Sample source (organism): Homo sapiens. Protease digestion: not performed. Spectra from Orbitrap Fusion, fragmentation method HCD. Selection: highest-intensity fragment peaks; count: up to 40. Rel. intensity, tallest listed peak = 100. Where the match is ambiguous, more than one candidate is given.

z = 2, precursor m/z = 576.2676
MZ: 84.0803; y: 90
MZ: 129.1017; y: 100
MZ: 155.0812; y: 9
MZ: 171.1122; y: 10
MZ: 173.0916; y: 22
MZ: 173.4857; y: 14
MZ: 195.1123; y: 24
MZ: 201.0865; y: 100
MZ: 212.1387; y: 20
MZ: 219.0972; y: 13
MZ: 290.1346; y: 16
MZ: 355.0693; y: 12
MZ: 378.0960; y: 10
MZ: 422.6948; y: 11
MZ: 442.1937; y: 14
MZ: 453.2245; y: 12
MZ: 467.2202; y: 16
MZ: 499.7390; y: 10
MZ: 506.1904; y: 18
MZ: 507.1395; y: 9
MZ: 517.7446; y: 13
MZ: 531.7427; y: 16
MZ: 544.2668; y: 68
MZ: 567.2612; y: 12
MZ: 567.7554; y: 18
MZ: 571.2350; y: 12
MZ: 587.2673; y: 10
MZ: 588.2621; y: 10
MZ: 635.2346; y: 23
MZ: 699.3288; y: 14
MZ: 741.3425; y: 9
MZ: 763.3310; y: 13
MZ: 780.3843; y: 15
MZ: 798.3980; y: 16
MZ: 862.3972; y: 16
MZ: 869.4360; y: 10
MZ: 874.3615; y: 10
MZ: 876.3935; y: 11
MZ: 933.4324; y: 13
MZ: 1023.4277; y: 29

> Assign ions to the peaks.
y2 +EA = 219.0972 | y3 +A = 290.1346 | y8 = 876.3935 | y9 +M[Oxidation] = 1023.4277 | b4 = 506.1904 | b5 +E = 635.2346 | b6 +K = 763.3310 | b7 +V = 862.3972 | b8 +A = 933.4324 | b8^2 = 467.2202 | b9^2 +E = 531.7427 | y2-18 = 201.0865 | b2-64 = 212.1387 | b4-64 = 442.1937 | b5-64 = 571.2350 | b6-64 = 699.3288 | b7-64 = 798.3980 | b7-18^2 = 422.6948 | b8-64 = 869.4360 | prec-64^2 = 544.2668 | prec-18^2 = 567.2612 | prec-17^2 = 567.7554 | int(M[Oxidation]DD) = 378.0960 | int(M[Oxidation]DDE) = 507.1395 | Imm-K-17 = 84.0803

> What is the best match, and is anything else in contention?
KM[Oxidation]DDEKVAEA
Confidence in the match: 0.99

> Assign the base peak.
The ion at m/z 201.0865 is y2-18, corresponding to the last 2 residues (EA), charge 1+ after loss of water.

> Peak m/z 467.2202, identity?
m/z 467.2202 is due to b8^2, that is, the first 8 residues (KMDDEKVA), charge 2+.

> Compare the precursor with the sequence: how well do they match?
Theoretical m/z = 576.2661, thus error = +2.6 ppm.